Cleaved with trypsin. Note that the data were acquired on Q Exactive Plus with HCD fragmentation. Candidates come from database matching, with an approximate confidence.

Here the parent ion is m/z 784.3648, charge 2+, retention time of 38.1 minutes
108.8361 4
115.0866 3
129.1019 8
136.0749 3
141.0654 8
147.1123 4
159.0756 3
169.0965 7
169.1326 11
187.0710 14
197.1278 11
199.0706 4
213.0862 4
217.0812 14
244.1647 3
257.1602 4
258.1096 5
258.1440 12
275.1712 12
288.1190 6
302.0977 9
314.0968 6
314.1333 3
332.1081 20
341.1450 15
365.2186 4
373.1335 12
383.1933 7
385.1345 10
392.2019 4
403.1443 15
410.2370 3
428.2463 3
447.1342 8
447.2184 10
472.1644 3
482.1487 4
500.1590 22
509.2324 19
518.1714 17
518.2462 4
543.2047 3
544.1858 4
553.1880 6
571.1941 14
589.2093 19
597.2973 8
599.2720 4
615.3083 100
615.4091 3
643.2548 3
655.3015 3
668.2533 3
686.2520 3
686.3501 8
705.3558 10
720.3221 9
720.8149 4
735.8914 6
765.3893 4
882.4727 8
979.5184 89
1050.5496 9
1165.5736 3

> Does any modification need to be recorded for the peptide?
No, none.

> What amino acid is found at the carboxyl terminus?
Residue: lysine (K).

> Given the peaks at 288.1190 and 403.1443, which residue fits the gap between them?
Observed difference: 115.0253. Matching residue: aspartate (D). Residue mass: 115.0269.

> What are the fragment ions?
y1 +K: 147.11
y2 +Q: 275.17
y4 +GD: 447.22
y6 +PA: 615.31
y7 +A: 686.35
y8++ +P: 392.20
y9 +V: 882.47
y10 +P: 979.52
y11 +A: 1050.55
y12 +D: 1165.57
b2 +AD: 187.07
b3 +T: 288.12
b4 +D: 403.14
b5 +D: 518.17
b6 +A: 589.21
y1-H2O: 129.10
y2-H2O: 257.16
y2-NH3: 258.14
y6-H2O: 597.30
y8-H2O: 765.39
y8-H2O++: 383.19
b4-H2O: 385.13
b5-H2O: 500.16
b6-H2O: 571.19
b7-H2O: 668.25
a2: 159.08
internal AP: 169.10
internal PV-CO: 169.13
internal PV: 197.13
internal DT-H2O: 199.07
internal DT: 217.08
internal DDA: 302.10
internal DTD-H2O: 314.10
internal DTD: 332.11
internal PAGD: 341.15
internal APVP: 365.22
internal DTDD: 447.13
internal PAPAGD: 509.23

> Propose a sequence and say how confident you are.
1. ADTDDAPVPAPAGDQK, near certain

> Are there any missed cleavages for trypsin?
No site was missed.

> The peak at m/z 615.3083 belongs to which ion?
m/z: 615.3083 | Ion: y6 | Description: the last 6 residues (PAGDQK), charge 1+